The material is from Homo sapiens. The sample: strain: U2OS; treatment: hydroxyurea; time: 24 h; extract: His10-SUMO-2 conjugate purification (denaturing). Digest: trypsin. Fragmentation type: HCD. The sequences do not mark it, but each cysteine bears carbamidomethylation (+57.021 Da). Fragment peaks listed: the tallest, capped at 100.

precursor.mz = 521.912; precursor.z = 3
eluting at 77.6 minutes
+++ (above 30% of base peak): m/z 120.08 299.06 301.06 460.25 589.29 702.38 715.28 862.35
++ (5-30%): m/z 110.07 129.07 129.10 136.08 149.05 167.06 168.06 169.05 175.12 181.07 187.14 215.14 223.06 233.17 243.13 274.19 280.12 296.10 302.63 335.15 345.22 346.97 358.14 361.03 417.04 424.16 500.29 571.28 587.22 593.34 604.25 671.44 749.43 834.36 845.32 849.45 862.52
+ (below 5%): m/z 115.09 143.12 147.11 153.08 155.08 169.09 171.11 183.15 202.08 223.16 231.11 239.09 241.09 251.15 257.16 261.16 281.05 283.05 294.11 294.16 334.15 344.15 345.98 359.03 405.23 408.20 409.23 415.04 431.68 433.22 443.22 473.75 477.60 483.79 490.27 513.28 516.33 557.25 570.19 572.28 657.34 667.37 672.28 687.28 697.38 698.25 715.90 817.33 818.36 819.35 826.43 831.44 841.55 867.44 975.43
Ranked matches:
1. [Carbamyl]-DHQYQFLEDAVR	0.99
Mods: carbamylation on the N-terminus; Chemical formula: C68H98N20O23; Calculated mass: 1562.7114 Da; Explained intensity: 59%; Protein match: Transcription intermediary factor 1-beta (TRIM28, Q13263); Species: Homo sapiens; Neutral mass: 1562.714 Da
Assignments:
m/z 110.07: imm H
m/z 120.08: imm F
m/z 136.08: imm Y
m/z 143.12: internal AV-CO
m/z 171.11: internal AV
m/z 175.12: y1
m/z 215.14: internal LE-CO
m/z 233.17: internal FL-CO
m/z 243.13: internal LE
m/z 257.16: y2-NH3
m/z 261.16: internal FL
m/z 274.19: y2
m/z 294.11: b4 2+
m/z 296.10: b2
m/z 345.22: y3
m/z 358.14: b5 2+
m/z 424.16: b3
m/z 431.68: b6 2+
m/z 443.22: y4-NH3
m/z 460.25: y4
m/z 570.19: b4-NH3
m/z 571.28: y5-H2O
m/z 587.22: b4
m/z 589.29: y5
m/z 687.28: a5
m/z 698.25: b5-NH3
m/z 702.38: y6
m/z 715.28: b5
m/z 831.44: y7-H2O
m/z 845.32: b6-NH3
m/z 849.45: y7
m/z 862.35: b6
m/z 975.43: b7